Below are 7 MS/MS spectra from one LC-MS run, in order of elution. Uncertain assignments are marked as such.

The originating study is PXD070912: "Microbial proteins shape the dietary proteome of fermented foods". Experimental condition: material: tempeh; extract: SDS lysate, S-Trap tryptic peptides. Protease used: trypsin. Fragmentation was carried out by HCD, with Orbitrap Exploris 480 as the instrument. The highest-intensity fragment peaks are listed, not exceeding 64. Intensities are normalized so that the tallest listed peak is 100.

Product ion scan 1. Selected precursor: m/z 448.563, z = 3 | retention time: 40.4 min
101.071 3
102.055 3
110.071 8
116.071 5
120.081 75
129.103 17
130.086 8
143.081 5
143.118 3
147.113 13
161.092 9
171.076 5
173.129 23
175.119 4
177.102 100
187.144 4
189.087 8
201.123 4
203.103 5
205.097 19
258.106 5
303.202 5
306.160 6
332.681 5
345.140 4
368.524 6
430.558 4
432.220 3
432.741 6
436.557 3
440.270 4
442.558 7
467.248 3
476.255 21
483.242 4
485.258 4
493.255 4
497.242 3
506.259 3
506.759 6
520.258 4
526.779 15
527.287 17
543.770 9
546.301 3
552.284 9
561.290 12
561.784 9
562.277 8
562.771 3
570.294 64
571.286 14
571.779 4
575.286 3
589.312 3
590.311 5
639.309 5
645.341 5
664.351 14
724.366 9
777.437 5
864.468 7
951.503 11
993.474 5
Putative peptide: GFSTSSLHSHGVK (99%)
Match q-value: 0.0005 | Observed mass: 1342.667 Da
Assigned peaks: 147.113 -> y1, 303.202 -> y3, 664.351 -> y6, 332.681 -> y6++, 777.437 -> y7, 864.468 -> y8, 432.741 -> y8++, 951.503 -> y9, 476.255 -> y9++, 526.779 -> y10++, 570.294 -> y11++, 205.097 -> b2, 129.103 -> y1-H2O, 130.086 -> y1-NH3, 467.248 -> y9-H2O++, 561.290 -> y11-H2O++, 561.784 -> y11-NH3++, 177.102 -> a2, 442.558 -> parent-H2O+++, 161.092 -> internal-ST-CO, 171.076 -> internal-ST-H2O, 173.129 -> internal-SL-CO, 189.087 -> internal-ST, 201.123 -> internal-SL, 110.071 -> H immonium, 120.081 -> F immonium

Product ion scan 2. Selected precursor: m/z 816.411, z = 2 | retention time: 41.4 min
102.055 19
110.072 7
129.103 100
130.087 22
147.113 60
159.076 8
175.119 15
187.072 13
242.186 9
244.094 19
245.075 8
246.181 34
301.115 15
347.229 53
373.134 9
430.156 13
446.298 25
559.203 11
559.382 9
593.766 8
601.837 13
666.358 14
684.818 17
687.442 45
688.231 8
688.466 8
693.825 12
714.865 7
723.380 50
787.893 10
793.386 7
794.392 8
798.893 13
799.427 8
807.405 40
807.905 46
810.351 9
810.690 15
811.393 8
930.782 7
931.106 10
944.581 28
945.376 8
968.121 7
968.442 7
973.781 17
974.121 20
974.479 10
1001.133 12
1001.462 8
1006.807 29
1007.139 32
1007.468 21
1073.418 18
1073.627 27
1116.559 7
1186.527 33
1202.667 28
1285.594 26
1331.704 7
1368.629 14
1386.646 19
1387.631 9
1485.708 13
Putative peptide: GENEEEEKGAIVTVK (99%)
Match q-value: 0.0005 | Observed mass: 1630.807 Da
Assigned peaks: 147.113 -> y1, 246.181 -> y2, 347.229 -> y3, 446.298 -> y4, 559.382 -> y5, 687.442 -> y7, 944.581 -> y9, 1073.627 -> y10, 1202.667 -> y11, 601.837 -> y11++, 1331.704 -> y12, 666.358 -> y12++, 723.380 -> y13++, 787.893 -> y14++, 187.072 -> b2, 301.115 -> b3, 430.156 -> b4, 559.203 -> b5, 945.376 -> b8, 1186.527 -> b11, 593.766 -> b11++, 1285.594 -> b12, 1386.646 -> b13, 693.825 -> b13++, 1485.708 -> b14, 129.103 -> y1-H2O, 130.087 -> y1-NH3, 714.865 -> y13-NH3++, 1368.629 -> b13-H2O, 684.818 -> b13-H2O++, 159.076 -> a2, 807.405 -> parent-H2O++, 807.905 -> parent-NH3++, 244.094 -> internal-EN, 373.134 -> internal-ENE, 102.055 -> E immonium

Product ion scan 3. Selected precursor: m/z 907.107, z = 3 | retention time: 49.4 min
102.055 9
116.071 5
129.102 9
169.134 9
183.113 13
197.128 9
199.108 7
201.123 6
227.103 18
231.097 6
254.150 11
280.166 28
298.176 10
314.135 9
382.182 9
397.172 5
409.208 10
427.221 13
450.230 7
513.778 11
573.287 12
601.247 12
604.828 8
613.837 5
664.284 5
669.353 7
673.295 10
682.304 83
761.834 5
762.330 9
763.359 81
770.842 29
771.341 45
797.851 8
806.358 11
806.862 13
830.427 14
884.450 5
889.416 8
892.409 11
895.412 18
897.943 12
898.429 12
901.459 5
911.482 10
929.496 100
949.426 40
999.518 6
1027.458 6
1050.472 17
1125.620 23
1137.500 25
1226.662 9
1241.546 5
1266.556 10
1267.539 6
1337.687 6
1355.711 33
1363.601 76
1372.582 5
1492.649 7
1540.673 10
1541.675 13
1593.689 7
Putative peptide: VGTVKSEEVPVTEPESTGEPSESTSR selected as M+1 (98%)
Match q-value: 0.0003 | Observed mass: 2718.299 Da (M+1 peak)
Assigned peaks: 450.230 -> y4, 763.359 -> y7, 382.182 -> y7++, 892.409 -> y8, 949.426 -> y9, 1050.472 -> y10, 1137.500 -> y11, 1266.556 -> y12, 1363.601 -> y13, 682.304 -> y13++, 1492.649 -> y14, 1593.689 -> y15, 895.412 -> y17++, 830.427 -> b8, 929.496 -> b9, 513.778 -> b10++, 1125.620 -> b11, 1226.662 -> b12, 613.837 -> b12++, 1355.711 -> b13, 673.295 -> y13-H2O++, 911.482 -> b9-H2O, 604.828 -> b12-H2O++, 1337.687 -> b13-H2O, 669.353 -> b13-H2O++, 129.102 -> a2, 169.134 -> internal-VP-CO, 183.113 -> internal-TV-H2O, 197.128 -> internal-VP, 199.108 -> internal-EP-CO, 201.123 -> internal-TV, 227.103 -> internal-EP, 231.097 -> internal-TE, 280.166 -> internal-PVT-H2O, 298.176 -> internal-PVT, 314.135 -> internal-PES, 427.221 -> internal-PVTE, 601.247 -> internal-PESTGE, 102.055 -> E immonium

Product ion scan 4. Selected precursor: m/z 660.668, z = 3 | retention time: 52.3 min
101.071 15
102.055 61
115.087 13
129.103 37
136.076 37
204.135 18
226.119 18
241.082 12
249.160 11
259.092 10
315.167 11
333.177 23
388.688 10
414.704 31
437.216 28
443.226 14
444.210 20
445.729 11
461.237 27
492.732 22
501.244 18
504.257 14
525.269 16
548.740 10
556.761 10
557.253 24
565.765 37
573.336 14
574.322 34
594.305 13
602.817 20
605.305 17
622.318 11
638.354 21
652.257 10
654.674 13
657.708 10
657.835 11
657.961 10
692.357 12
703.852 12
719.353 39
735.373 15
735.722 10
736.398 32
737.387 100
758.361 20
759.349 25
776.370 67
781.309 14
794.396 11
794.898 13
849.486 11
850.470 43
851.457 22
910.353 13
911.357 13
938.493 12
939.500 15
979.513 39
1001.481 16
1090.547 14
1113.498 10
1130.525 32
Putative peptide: RPSYTNGPQEIYIQQ(deam)GK (98%)
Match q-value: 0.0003 | Observed mass: 1978.982 Da
Assigned peaks: 204.135 -> y2, 333.177 -> y3, 461.237 -> y4, 574.322 -> y5, 737.387 -> y6, 850.470 -> y7, 979.513 -> y8, 602.817 -> y10++, 504.257 -> b4, 605.305 -> b5, 719.353 -> b6, 776.370 -> b7, 388.688 -> b7++, 437.216 -> b8++, 1001.481 -> b9, 501.244 -> b9++, 1130.525 -> b10, 565.765 -> b10++, 129.103 -> y1-H2O, 315.167 -> y3-H2O, 443.226 -> y4-H2O, 444.210 -> y4-NH3, 1090.547 -> y9-NH3, 594.305 -> y10-NH3++, 758.361 -> b7-H2O, 759.349 -> b7-NH3, 492.732 -> b9-NH3++, 1113.498 -> b10-NH3, 556.761 -> b10-H2O++, 557.253 -> b10-NH3++, 226.119 -> internal-PQ, 101.071 -> Q immonium, 102.055 -> E immonium, 136.076 -> Y immonium

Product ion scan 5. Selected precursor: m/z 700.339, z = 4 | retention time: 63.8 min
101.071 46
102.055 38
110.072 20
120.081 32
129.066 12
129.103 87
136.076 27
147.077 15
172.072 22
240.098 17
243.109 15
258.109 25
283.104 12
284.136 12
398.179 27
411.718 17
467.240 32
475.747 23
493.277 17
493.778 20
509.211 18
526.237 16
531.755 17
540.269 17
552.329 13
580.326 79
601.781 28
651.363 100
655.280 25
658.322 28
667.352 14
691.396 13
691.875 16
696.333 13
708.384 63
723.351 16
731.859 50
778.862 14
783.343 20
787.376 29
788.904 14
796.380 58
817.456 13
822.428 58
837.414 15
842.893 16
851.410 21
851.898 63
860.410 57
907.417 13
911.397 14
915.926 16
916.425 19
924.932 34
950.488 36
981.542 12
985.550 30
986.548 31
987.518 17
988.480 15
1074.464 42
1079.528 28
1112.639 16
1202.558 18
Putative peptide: not identified
Observed mass: 2797.327 Da

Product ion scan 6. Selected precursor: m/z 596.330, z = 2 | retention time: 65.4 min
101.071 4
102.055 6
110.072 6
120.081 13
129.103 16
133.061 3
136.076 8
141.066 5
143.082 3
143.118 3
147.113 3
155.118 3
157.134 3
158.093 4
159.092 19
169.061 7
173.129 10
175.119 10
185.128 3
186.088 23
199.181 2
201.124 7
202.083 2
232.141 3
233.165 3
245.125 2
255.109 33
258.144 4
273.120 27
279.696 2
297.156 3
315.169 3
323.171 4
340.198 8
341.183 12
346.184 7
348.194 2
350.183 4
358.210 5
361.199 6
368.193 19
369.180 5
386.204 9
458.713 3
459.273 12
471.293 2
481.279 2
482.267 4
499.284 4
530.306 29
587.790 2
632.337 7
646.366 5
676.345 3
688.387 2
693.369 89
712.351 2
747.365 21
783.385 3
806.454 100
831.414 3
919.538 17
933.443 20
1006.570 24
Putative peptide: ANSIIYALNGR (99%)
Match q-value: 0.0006 | Observed mass: 1190.645 Da
Assigned peaks: 175.119 -> y1, 232.141 -> y2, 346.184 -> y3, 459.273 -> y4, 530.306 -> y5, 693.369 -> y6, 806.454 -> y7, 919.538 -> y8, 1006.570 -> y9, 186.088 -> b2, 273.120 -> b3, 386.204 -> b4, 499.284 -> b5, 676.345 -> y6-NH3, 169.061 -> b2-NH3, 255.109 -> b3-H2O, 368.193 -> b4-H2O, 369.180 -> b4-NH3, 481.279 -> b5-H2O, 482.267 -> b5-NH3, 158.093 -> a2, 245.125 -> a3, 358.210 -> a4, 471.293 -> a5, 157.134 -> internal-AL-CO, 173.129 -> internal-SI-CO, 185.128 -> internal-AL, 201.124 -> internal-SI, 202.083 -> internal-NS, 297.156 -> internal-NSI-H2O, 315.169 -> internal-NSI, 348.194 -> internal-IYA, 136.076 -> Y immonium

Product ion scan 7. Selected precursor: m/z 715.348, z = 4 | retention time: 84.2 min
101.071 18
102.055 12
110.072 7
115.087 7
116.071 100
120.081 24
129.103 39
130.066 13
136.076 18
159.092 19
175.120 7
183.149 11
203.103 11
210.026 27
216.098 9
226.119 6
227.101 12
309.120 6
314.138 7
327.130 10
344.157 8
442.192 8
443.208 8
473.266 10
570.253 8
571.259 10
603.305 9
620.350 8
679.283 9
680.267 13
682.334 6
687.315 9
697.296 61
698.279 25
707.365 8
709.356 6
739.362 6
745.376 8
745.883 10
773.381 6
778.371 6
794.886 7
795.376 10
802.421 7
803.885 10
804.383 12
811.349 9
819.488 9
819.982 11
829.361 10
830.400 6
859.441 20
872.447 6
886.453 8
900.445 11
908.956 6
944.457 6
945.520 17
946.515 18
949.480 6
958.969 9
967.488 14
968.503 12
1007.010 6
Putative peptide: QSQVSELKYEGNWGPLVNPESQQGSP (85%)
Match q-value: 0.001 | Observed mass: 2857.363 Da
Assigned peaks: 116.071 -> y1, 203.103 -> y2, 829.361 -> y8, 216.098 -> b2, 344.157 -> b3, 682.334 -> b12++, 803.885 -> b14++, 908.956 -> b16++, 811.349 -> y8-H2O, 327.130 -> b3-NH3, 794.886 -> b14-H2O++, 795.376 -> b14-NH3++, 900.445 -> b16-NH3++, 949.480 -> b17-H2O++, 101.071 -> a1, 314.138 -> internal-PES, 442.192 -> internal-PESQ, 570.253 -> internal-PESQQ, 102.055 -> E immonium, 136.076 -> Y immonium, 159.092 -> W immonium, 804.383 -> b14++ iso1